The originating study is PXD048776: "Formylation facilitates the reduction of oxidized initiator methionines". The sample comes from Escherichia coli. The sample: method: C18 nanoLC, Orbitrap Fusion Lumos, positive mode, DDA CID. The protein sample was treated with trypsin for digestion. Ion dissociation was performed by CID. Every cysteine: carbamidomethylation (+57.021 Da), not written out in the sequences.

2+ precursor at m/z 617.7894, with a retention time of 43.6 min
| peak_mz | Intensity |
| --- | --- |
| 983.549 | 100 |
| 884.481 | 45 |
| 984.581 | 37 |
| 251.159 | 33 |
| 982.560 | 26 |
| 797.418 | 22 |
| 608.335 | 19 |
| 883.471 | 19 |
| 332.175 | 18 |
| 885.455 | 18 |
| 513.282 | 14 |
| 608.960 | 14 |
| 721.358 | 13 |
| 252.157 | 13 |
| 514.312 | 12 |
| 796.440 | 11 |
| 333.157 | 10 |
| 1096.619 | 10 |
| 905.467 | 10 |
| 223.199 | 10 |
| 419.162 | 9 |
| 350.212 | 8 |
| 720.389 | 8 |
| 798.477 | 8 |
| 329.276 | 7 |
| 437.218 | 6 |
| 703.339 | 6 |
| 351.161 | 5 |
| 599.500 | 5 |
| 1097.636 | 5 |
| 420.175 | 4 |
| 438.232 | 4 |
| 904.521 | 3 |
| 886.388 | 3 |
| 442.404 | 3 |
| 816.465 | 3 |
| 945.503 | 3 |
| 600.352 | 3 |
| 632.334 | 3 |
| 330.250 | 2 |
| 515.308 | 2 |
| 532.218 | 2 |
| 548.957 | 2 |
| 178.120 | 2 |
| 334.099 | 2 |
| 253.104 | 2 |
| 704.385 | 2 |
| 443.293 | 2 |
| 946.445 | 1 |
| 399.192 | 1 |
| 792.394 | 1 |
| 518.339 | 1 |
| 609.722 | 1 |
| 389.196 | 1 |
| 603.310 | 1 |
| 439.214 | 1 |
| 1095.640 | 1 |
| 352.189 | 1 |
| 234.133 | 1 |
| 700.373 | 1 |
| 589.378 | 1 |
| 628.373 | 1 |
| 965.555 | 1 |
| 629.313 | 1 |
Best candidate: CEEIANELTR
Estimated confidence: good
Other possibilities: none close
Monoisotopic mass: 1233.5660 Da
Precursor mass error: -1.4 ppm
Share of listed intensity explained: 3%
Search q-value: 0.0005
Protein match: Uncharacterized protein YffS (yffS, P76550)
Position in protein: 29-38
Measured neutral mass: 1233.564 Da
Fragment assignments:
mz,ion
352.189,y6++
532.218,b4
632.334,y5
798.477,y7-H2O
816.465,y7
945.503,y8